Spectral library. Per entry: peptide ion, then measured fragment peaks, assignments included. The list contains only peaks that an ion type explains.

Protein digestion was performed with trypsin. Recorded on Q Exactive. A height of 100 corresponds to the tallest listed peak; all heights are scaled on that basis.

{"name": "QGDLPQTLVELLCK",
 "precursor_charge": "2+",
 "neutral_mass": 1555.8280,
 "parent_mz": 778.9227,
 "mz": [129.103,147.113,186.088,250.122,283.104,284.088,301.114,363.205,396.188,605.336,918.535,1143.647],
 "intensity": [11.8,13.6,19.8,14.1,44.7,44.6,100.0,13.9,16.9,12.5,19.1,92.2],
 "annotation": ["y1-H2O","y1","b2","y2","b3-H2O","b3-NH3","b3","y3","b4-H2O","y5","y8","y10"]}
Match confidence: very high

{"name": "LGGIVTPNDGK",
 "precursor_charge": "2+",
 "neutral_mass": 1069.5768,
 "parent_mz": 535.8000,
 "mz": [74.061,84.081,86.097,129.102,130.087,143.118,147.113,171.113,173.129,185.165,200.140,201.124,204.134,212.103,213.160,228.135,313.223,319.161,327.130,327.202,341.219,433.205,512.247,530.257,631.305,730.373,900.480,957.499],
 "intensity": [1.6,12.5,100.0,21.6,5.8,23.0,9.4,16.9,4.4,4.9,6.1,4.5,4.6,2.4,1.7,24.8,17.8,4.2,5.7,2.0,1.8,2.1,3.9,31.2,19.6,18.9,2.1,5.6],
 "annotation": ["imm(T)","imm(K-NH3)","imm(L/I)","y1-H2O","y1-NH3","a2","y1","b2","internal-VT-CO","internal-IV-CO","a3","internal-VT","y2","internal-PN","internal-IV","b3","a4","y3","internal-PND","internal-GGIV","b4","y4","y5-H2O","y5","y6","y7","y9","y10"]}
Match confidence: high

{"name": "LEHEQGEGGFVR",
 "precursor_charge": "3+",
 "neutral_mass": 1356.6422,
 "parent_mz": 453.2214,
 "mz": [101.072,102.056,110.072,120.081,158.093,175.119,215.139,243.134,257.161,262.119,274.187,380.193,396.151,421.256,478.277,509.236,535.300,664.342,703.351,721.363],
 "intensity": [8.2,100.0,41.3,59.8,9.1,47.2,11.2,6.6,10.0,14.7,33.1,11.9,6.5,17.1,13.6,7.5,85.2,6.3,7.9,7.7],
 "annotation": ["imm(Q)","imm(E)","imm(H)","imm(F)","y1-NH3","y1","a2","b2","y2-NH3","internal-GGF","y2","b3","internal-EHE","y3","y4","b4","y5","y6","y7-H2O","y7"]}
Match confidence: very high